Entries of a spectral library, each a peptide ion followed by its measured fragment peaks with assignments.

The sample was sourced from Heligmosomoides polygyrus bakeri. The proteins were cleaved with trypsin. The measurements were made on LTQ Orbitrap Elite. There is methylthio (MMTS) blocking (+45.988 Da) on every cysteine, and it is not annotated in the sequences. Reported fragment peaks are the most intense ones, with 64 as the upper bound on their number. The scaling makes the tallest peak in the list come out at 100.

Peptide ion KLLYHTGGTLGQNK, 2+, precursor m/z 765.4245
1383.740 / 3 b13
1288.667 / 4 y12
1269.697 / 5 b12
1175.578 / 10 y11
1141.636 / 3 b11
1084.615 / 4 b10
1012.516 / 17 y10
893.928 / 7
875.459 / 13 y9
865.419 / 6
816.892 / 10
774.411 / 10 y8
756.420 / 37 precursor-H2O^2+
747.401 / 8
733.823 / 100
720.329 / 3
701.813 / 20
692.371 / 8 b13^2+
655.392 / 9 b5
644.836 / 14 y12^2+
635.343 / 5
588.295 / 4 y11^2+
573.274 / 3
559.325 / 2 y5
518.327 / 7
506.764 / 5 y10^2+
446.235 / 6 y4
358.693 / 5
355.270 / 7 b3
337.244 / 3
261.156 / 9 y2
258.131 / 2
247.144 / 3
244.132 / 3 y2-NH3
226.115 / 2
197.164 / 4
186.081 / 2
175.118 / 2
147.112 / 3 y1
129.099 / 11
110.070 / 1 immonium H
Confidence: high

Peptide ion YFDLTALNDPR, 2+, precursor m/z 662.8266
1224.616 / 2
1161.588 / 4 y10
1137.586 / 1
1031.490 / 13
1014.520 / 28 y9
1008.543 / 3
996.507 / 2 y9-H2O
988.496 / 2
899.495 / 9 y8
884.422 / 11
866.411 / 3
861.476 / 3
786.411 / 26 y7
783.374 / 3
765.361 / 2
693.326 / 1 b6-H2O
685.363 / 16 y6
669.332 / 2
651.319 / 2
640.296 / 2 b5
622.285 / 1 b5-H2O
614.326 / 8 y5
609.300 / 13
525.250 / 1
514.230 / 3
511.256 / 2
507.244 / 3
500.278 / 9
498.238 / 1
492.230 / 3
477.236 / 2 internal-FDLT
459.224 / 2
442.214 / 2
426.166 / 34 b3
383.192 / 1
376.186 / 2 internal-FDL
345.155 / 3
330.166 / 2 internal-DLT
316.150 / 2
311.139 / 12 b2
298.140 / 4
295.144 / 19
288.203 / 17
283.144 / 46 a2
277.134 / 2
272.171 / 100 y2
267.149 / 31
263.103 / 3 internal-FD
255.145 / 3 y2-NH3
249.133 / 4
233.129 / 2
231.113 / 1
229.118 / 2 internal-DL
217.095 / 2
201.123 / 3 internal-DL-CO
187.113 / 3
185.123 / 2
175.118 / 5 y1
169.097 / 2
159.111 / 2
147.092 / 2
136.075 / 44 immonium Y
120.080 / 38 immonium F
110.070 / 1
Confidence: fairly high

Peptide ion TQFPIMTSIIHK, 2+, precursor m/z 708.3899
1186.665 / 23 y10
1073.578 / 55
1039.597 / 63 y9
1027.345 / 8
1021.589 / 3 y9-H2O
976.528 / 3
942.546 / 6 y8
893.492 / 4
863.444 / 5
829.463 / 11 y7
817.497 / 3
756.435 / 3
750.356 / 5
698.421 / 7 y6
686.376 / 24
643.353 / 3 internal-PIMTSI
625.337 / 3
621.315 / 6
614.351 / 3
601.342 / 6
597.374 / 3 y5
593.838 / 24 y10^2+
537.294 / 7
520.303 / 20 y9^2+
514.178 / 4
511.289 / 1
435.236 / 3
397.257 / 4 y3
377.182 / 19 b3
361.224 / 2
343.198 / 6
299.172 / 5
284.172 / 8 y2
281.161 / 4
266.161 / 2 y2-H2O
251.119 / 2
242.150 / 9
230.113 / 100 b2
215.104 / 7
202.119 / 5 a2
199.108 / 1
195.076 / 9
187.108 / 4
183.149 / 5
175.119 / 2
171.091 / 3
157.133 / 4
155.117 / 3
147.112 / 3 y1
143.081 / 1
136.075 / 2
129.102 / 22 y1-H2O
120.079 / 4 immonium F
119.081 / 12
110.083 / 4
Confidence: high

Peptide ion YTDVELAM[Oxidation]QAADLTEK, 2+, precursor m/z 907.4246
1466.714 / 19
1439.598 / 12
1351.685 / 74
1335.642 / 21 y12
1333.668 / 7
1299.594 / 10
1292.522 / 9
1254.631 / 11
1228.558 / 6
1206.592 / 20 y11
1140.593 / 16
1093.518 / 25 y10
1029.517 / 8 y10-CH4SO
1025.562 / 16
1022.490 / 19 y9
1015.446 / 6
958.480 / 5 y9-CH4SO
912.480 / 33
898.406 / 25
896.926 / 9
888.410 / 14
884.383 / 9
874.930 / 46
862.485 / 10
849.903 / 6
799.393 / 43
747.391 / 10 y7
733.857 / 19
728.356 / 15
676.347 / 100 y6
667.334 / 17
608.258 / 7 b5
605.317 / 7 y5
599.314 / 14
553.296 / 6
514.301 / 6
505.278 / 8
500.246 / 23
463.148 / 21
451.220 / 9
445.151 / 12
442.151 / 7
440.213 / 9
380.145 / 19 b3
377.203 / 8 y3
363.182 / 13
348.123 / 10
330.114 / 19
327.137 / 22
301.148 / 9
254.135 / 6
247.081 / 10
237.122 / 6 a2
217.083 / 39
212.102 / 9
189.087 / 18
187.107 / 5
175.119 / 9
171.095 / 6
147.112 / 12 y1
136.075 / 11 immonium Y
129.101 / 10 y1-H2O
110.071 / 7
104.052 / 10 immonium M
Confidence: fairly high